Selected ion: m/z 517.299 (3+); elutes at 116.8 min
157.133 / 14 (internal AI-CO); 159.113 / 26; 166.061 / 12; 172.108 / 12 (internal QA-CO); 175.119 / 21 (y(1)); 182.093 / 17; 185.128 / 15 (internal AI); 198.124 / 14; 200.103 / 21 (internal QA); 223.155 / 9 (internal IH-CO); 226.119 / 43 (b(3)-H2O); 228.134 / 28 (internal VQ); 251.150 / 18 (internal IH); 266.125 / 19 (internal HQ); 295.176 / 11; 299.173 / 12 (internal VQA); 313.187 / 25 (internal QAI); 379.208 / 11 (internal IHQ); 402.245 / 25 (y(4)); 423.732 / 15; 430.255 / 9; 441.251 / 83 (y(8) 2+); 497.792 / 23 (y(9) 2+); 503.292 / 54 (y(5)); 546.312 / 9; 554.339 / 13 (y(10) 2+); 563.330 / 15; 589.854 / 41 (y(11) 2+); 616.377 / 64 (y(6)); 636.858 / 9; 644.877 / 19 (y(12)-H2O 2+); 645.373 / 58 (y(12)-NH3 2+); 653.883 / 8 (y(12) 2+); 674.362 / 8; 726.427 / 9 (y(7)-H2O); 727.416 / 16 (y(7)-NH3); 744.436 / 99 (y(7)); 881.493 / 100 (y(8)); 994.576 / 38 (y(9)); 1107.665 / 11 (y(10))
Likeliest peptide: GSVQAIIHQLTGGIR
ID confidence: very high
Also possible: nothing close
Chemical formula: C67H116N22O20 | Monoisotopic mass: 1548.8736 Da | Cleavages seen: 10 of 14 | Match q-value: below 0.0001 | Organism: Cupriavidus metallidurans

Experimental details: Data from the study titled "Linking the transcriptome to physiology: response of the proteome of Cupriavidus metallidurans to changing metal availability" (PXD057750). The specimen is from Cupriavidus metallidurans CH34. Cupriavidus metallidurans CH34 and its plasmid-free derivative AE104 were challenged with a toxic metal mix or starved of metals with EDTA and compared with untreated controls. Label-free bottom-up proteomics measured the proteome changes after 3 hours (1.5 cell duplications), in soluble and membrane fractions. Protease for the digest: trypsin. Instrument used: Orbitrap Exploris 480. Fragmentation used: HCD.